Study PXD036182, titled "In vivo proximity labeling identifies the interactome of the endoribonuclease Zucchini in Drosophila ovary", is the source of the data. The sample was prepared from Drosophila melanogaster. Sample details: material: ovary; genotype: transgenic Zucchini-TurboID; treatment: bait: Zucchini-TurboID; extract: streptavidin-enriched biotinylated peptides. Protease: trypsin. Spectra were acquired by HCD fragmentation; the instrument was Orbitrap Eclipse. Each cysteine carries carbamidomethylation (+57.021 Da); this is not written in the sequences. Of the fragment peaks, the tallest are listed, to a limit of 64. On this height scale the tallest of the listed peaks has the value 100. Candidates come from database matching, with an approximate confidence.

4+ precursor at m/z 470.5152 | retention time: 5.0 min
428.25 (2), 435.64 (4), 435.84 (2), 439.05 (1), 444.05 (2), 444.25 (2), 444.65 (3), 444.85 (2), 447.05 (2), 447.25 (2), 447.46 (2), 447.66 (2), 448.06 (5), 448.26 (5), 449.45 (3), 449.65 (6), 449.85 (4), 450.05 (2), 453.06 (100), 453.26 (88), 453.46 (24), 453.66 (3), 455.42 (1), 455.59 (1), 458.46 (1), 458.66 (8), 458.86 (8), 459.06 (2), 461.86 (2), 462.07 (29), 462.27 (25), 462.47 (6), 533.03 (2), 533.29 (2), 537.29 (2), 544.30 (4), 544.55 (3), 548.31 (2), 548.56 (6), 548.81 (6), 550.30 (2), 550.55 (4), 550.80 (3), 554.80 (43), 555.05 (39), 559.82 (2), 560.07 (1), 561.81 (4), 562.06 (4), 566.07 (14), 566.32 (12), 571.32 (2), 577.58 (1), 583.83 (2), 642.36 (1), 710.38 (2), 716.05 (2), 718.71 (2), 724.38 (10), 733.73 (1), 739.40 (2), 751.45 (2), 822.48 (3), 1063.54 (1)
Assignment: VKGGSAAAAASSVAAGKKGYK
Confidence: 90%
Modifications: none; Monoisotopic mass: 1878.0323 Da; Error: -0.3 ppm; Matched intensity: 2%
Explained peaks:
| m/z | ion |
|---|---|
| 751.45 | y7 |
| 822.48 | y8 |
| 548.31 | y11^2+ |
| 583.83 | y12^2+ |
| 571.32 | b7 |
| 642.36 | b8 |